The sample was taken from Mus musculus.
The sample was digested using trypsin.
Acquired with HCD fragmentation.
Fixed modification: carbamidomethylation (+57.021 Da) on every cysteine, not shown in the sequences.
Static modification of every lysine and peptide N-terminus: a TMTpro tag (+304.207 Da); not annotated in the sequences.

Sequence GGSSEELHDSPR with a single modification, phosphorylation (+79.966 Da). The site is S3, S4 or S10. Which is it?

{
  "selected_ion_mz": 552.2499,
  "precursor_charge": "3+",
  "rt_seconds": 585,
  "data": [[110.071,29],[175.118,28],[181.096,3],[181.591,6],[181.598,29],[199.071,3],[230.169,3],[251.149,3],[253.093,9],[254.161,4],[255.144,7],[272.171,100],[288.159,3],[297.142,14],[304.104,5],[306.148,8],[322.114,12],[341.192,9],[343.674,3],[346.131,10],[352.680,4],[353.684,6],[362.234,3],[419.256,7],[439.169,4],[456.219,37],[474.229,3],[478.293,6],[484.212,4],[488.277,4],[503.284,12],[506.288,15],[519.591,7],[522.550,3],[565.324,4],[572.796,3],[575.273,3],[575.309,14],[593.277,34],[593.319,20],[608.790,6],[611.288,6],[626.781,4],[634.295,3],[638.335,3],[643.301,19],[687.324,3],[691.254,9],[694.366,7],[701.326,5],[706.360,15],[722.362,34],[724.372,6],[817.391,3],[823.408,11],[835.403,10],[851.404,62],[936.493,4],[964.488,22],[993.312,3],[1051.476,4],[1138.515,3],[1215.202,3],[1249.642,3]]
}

b5 at 722.362, b6 at 851.404 and b7 at 964.488: consistent with S10, not with S4. The ion evidence from b5 at 722.362, b6 at 851.404 and b7 at 964.488 matches a modified S10 and not a modification on S3. The modification is placed on S10, which gives GGSSEELHDS[Phospho]PR.

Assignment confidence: high, 99%
Matched peaks:
ion	m/z
y2	272.17
b6	851.40
y4-H3PO4	456.22
b5	722.36
y5-H3PO4	593.28
immonium H	110.07
y1	175.12
b7	964.49
b4	593.32
b10-H3PO4^2	643.30
y6-H3PO4	706.36
b3	506.29
b4-H2O	575.31
y5-H3PO4^2	297.14
a6	823.41
y7-H3PO4	835.40
y5^2	346.13
y5	691.25
internal HD	253.09
y3-H3PO4	341.19
parent-H3PO4^3	519.59
b2	419.26
a5	694.37
y2-NH3	255.14
a3	478.29
y6-H3PO4^2	353.68
b9^2	608.79
a4	565.32
b3-H2O	488.28
y9-H3PO4	1051.48
a7	936.49
y2-H2O	254.16
y3	439.17
internal LH	251.15
y10-H3PO4	1138.52
b1	362.23